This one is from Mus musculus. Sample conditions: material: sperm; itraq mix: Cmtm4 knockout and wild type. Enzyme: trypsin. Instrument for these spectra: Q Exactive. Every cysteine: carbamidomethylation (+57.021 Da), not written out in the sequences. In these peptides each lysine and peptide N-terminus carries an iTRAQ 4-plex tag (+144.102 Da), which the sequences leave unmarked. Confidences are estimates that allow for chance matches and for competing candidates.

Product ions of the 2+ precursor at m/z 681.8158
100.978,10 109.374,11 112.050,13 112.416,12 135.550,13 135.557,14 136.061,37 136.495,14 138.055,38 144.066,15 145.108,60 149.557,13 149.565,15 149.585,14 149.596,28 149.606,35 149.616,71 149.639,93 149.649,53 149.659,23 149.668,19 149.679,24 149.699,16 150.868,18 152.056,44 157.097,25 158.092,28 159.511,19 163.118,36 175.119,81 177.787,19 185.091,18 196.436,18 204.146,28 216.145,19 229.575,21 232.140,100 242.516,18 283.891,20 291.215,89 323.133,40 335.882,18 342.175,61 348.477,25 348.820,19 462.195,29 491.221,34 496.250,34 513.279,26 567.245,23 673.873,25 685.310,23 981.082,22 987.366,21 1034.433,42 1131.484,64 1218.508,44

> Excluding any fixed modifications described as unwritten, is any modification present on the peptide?
No modification to report.

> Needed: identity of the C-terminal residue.
Residue: arginine (R).

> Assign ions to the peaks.
232.140 [b1], 175.119 [y1], 1131.484 [b10], 145.108 [intact tag], 1034.433 [y10], 491.221 [y5], 158.092 [y1-NH3], 204.146 [a1], 513.279 [b4]

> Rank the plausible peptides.
SPPSETEGSDGR
Probability correct: 99%
Competing matches: none found

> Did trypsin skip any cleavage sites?
Missed cleavages: none.

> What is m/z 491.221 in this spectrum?
m/z 491.221: y5, the last 5 residues (GSDGR), charge 1+.

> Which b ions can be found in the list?
b1, b4 and b10.